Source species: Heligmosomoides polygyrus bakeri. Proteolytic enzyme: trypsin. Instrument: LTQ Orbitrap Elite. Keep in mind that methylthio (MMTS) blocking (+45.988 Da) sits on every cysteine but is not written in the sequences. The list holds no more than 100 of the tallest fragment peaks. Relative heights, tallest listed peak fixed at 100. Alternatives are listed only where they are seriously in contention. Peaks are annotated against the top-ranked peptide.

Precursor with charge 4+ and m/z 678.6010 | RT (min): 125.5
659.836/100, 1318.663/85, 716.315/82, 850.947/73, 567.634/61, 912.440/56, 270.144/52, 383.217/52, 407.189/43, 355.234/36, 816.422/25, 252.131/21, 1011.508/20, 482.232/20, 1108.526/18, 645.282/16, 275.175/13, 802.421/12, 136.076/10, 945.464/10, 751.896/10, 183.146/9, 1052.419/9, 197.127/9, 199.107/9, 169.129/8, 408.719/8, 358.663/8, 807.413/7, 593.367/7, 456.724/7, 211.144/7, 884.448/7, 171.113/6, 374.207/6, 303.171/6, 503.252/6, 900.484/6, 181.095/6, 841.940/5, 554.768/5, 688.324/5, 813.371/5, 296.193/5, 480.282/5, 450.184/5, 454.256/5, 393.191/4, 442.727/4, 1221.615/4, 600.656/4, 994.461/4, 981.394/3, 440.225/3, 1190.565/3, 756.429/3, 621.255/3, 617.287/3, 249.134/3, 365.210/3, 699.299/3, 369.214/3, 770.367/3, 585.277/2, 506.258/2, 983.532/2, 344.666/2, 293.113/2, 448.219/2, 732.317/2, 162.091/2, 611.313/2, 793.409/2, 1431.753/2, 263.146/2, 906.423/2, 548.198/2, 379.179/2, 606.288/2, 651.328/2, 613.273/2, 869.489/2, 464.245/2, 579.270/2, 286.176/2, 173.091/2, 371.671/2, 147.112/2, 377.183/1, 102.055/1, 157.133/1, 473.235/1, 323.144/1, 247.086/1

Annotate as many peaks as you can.
  147.112 y1
  450.184 y4
  606.288 y5
  816.422 y7
  408.719 y7^2+
  945.464 y8
  473.235 y8^2+
  1108.526 y9
  554.768 y9^2+
  1221.615 y10
  611.313 y10^2+
  1318.663 y11
  659.836 y11^2+
  440.225 y11^3+
  1431.753 y12
  751.896 y13^2+
  850.947 y15^2+
  567.634 y15^3+
  900.484 y16^2+
  600.656 y16^3+
  645.282 b5
  323.144 b5^2+
  716.315 b6
  358.663 b6^2+
  813.371 b7
  407.189 b7^2+
  912.440 b8
  456.724 b8^2+
  1011.508 b9
  506.258 b9^2+
  651.328 y11-NH3^2+
  793.409 y14-H2O^2+
  841.940 y15-H2O^2+
  617.287 a5
  688.324 a6
  884.448 a8
  171.113 int PT-CO
  173.091 int TA
  197.127 int PV
  199.107 int PT
  211.144 int IP
  270.144 int PTA
  286.176 int TAI
  293.113 int YE
  369.214 int VPTA
  374.207 int PIY
  377.183 int NVY
  448.219 int NVYA
  480.282 int PTAIP
  503.252 int PIYE
  593.367 int PTAIPI
  102.055 Imm-E
  136.076 Imm-Y

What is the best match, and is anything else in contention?
MHNVYAPVVPTAIPIYEPLRPGCK (0.99)

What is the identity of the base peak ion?
m/z 659.836 is labelled y11^2+, which refers to the last 11 residues (PIYEPLRPGCK), charge 2+.